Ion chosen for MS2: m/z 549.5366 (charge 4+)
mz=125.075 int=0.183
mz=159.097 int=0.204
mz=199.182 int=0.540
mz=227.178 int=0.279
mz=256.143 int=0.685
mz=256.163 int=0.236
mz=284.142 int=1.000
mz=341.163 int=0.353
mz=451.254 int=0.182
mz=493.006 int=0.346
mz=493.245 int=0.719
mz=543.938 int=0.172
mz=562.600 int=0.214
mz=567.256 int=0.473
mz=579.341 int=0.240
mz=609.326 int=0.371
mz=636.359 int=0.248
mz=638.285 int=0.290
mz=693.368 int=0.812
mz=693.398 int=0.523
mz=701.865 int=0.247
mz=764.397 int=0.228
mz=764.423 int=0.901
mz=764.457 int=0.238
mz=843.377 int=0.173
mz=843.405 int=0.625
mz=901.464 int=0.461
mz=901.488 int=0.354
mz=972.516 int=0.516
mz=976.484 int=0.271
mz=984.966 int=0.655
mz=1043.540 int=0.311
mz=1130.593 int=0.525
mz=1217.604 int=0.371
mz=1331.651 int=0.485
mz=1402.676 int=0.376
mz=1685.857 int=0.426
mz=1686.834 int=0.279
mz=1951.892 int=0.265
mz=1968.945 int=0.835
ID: ILPWGPEANSSAAHAGGPHAVR (firm, 99%)
Modifications: none; Elemental formula: C97H147N31O28; Calculated mass: 2194.1032 Da; Error: +6.4 ppm; Bond coverage: 13 of 21; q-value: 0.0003; Observed mass: 2194.117 Da; Order taken from the database: P3-W4, G5-E7, P18-R22
Ions assigned: y5+ at 579.34 | y6+ at 636.36 | y7+ at 693.37 | y8+ at 764.42 | y9+ at 901.46 | y9++ at 451.25 | y10+ at 972.52 | y11+ at 1043.54 | y12+ at 1130.59 | y13+ at 1217.60 | y13++ at 609.33 | y14+ at 1331.65 | y15+ at 1402.68 | y15++ at 701.87 | y18+ at 1685.86 | y18++ at 843.41 | y18+++ at 562.60 | y20+ at 1968.95 | y20++ at 984.97 | b2+ at 227.18 | y20-NH3+ at 1951.89 | y20-NH3++ at 976.48 | a2+ at 199.18 | int(PW-CO) at 256.14 | int(PW) at 284.14 | int(PWG) at 341.16 | int(PWGPE) at 567.26 | int(PWGPEA) at 638.29 | y18+ isotope at 1686.83

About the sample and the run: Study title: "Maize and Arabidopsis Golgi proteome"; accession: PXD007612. The study's record names Arabidopsis thaliana and Zea mays. The study compares the proteomes of ER and Golgi membranes isolated by flotation centrifugation from etiolated maize coleoptiles and young Arabidopsis leaves, focusing on cell wall synthesis enzymes. Maize Golgi membranes were further separated by free-flow electrophoresis into fractions to examine how the proteins are distributed across them. The protein sample was treated with trypsin for digestion. Acquisition instrument: TripleTOF 5600.